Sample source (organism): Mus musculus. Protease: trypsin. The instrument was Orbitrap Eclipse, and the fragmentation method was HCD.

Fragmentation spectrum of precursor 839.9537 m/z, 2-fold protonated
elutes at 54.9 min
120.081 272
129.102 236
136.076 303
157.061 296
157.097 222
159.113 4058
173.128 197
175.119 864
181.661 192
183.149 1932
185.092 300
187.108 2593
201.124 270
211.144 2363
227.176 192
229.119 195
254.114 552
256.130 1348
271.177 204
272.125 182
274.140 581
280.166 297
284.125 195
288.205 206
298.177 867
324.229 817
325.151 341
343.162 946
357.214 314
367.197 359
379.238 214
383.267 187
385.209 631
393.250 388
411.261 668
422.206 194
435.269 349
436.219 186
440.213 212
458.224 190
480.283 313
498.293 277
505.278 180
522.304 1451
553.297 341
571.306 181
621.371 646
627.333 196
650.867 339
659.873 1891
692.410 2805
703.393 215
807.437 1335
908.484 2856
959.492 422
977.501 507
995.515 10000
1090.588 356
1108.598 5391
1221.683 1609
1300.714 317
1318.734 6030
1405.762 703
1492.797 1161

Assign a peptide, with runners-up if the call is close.
SVSSPLLSTDAVSFLR
Posterior probability: 99%

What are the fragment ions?
y9: 995.515
y12: 1318.734
y10: 1108.598
a2: 159.113
y8: 908.484
y6: 692.410
b2: 187.108
internal PL: 211.144
internal PL-CO: 183.149
y12++: 659.873
y11: 1221.683
y4: 522.304
b3-H2O: 256.130
y7: 807.437
y14: 1492.797
b4-H2O: 343.162
internal SPL: 298.177
y1: 175.119
internal PLL: 324.229
y13: 1405.762
internal SPLL: 411.261
y5: 621.371
internal SSPL: 385.209
b3: 274.140
internal SSP-H2O: 254.114
y9-H2O: 977.501
y10-H2O: 1090.588
y3: 435.269
b6-H2O: 553.297
y12-H2O++: 650.867
y12-H2O: 1300.714
internal SP: 185.092
internal SPL-H2O: 280.166
imm(F): 120.081
internal LS: 201.124
internal SP-CO: 157.097
y13++: 703.393
b5-H2O: 440.213
y2: 288.205
y2-NH3: 271.177
internal LS-CO: 173.128
internal PLLSTD: 627.333
internal LL: 227.176
b5: 458.224
internal SSP: 272.125
b6: 571.306
y4-NH3: 505.278

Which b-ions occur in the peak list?
b2, b3, b5 and b6.

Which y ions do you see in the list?
y1, y2, y3, y4, y5, y6, y7, y8, y9, y10, y11, y12, y13 and y14.

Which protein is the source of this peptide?
Epidermal growth factor receptor kinase substrate 8-like protein 2 (Eps8l2, Q99K30), residues 369 to 384.

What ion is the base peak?
The ion observed at m/z 995.515 is y9. It represents the last 9 residues (STDAVSFLR), charge 1+.